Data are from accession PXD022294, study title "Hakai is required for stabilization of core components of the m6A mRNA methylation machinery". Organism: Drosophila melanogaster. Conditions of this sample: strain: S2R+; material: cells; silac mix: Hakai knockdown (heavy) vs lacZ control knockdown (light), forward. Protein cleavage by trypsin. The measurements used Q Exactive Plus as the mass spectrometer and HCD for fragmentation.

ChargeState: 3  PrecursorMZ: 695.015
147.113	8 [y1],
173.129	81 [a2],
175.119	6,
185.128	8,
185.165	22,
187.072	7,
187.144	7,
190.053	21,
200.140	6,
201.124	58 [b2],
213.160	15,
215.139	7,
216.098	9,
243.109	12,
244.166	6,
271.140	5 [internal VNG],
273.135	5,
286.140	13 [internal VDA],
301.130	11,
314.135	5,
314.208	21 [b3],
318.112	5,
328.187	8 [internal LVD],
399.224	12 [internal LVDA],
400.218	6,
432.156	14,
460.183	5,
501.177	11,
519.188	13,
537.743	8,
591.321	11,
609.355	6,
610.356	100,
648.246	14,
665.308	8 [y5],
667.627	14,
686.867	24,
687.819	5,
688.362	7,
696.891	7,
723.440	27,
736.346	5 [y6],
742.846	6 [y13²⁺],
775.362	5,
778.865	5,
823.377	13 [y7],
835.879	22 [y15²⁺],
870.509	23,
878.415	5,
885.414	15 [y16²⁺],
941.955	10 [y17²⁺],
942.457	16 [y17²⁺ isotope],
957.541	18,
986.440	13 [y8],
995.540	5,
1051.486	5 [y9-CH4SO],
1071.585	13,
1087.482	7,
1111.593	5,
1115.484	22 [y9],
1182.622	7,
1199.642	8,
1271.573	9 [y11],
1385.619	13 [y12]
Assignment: TVLVDAVNGVEYSASFM(ox)HK, 0.99
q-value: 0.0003